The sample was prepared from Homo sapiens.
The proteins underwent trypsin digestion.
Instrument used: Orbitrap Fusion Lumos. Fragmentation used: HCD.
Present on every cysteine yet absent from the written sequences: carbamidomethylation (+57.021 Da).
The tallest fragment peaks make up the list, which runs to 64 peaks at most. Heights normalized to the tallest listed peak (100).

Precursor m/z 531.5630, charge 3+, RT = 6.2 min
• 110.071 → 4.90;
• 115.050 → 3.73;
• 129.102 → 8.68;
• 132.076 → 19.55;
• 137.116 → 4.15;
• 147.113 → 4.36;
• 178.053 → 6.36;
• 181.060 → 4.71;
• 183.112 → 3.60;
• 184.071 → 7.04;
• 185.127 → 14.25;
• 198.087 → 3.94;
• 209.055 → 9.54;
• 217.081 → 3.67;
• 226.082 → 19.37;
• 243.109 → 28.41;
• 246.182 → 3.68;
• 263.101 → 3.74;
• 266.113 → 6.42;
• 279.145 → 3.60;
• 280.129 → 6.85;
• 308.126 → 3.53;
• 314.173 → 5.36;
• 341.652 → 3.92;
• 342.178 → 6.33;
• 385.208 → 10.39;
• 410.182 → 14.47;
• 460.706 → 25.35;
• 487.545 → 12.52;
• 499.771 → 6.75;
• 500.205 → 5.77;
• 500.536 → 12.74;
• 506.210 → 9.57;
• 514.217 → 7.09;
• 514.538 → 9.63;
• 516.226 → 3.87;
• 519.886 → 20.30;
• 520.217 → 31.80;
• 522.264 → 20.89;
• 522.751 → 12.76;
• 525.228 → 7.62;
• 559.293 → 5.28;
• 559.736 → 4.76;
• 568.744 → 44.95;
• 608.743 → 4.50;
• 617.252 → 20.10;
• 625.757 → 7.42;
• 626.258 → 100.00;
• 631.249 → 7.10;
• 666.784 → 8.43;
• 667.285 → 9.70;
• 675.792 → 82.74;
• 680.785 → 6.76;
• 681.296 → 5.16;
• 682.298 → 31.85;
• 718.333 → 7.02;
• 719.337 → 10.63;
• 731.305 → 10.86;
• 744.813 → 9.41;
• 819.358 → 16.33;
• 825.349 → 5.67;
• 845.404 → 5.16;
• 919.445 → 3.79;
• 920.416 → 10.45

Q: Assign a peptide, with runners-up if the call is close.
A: NQVDSETHCHAER(+10) (almost certain, 99%)

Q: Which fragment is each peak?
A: 185.127: y1 +R(+10) | 314.173: y2 +E | 385.208: y3 +A | 522.264: y4 +H | 682.298: y5 +C | 341.652: y5++ | 819.358: y6 +H | 410.182: y6++ | 460.706: y7++ +T | 525.228: y8++ +E | 568.744: y9++ +S | 626.258: y10++ +D | 675.792: y11++ +V | 243.109: b2 +NQ | 342.178: b3 +V | 516.226: y8-H2O++ | 559.736: y9-H2O++ | 617.252: y10-H2O++ | 666.784: y11-H2O++ | 667.285: y11-NH3++ | 731.305: y12-NH3++ | 226.082: b2-NH3 | 631.249: b11-H2O++ | 217.081: internal-SE | 110.071: Imm-H

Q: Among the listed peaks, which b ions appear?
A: b2 and b3.

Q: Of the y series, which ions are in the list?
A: y1, y2, y3, y4, y5, y6, y7, y8, y9, y10 and y11.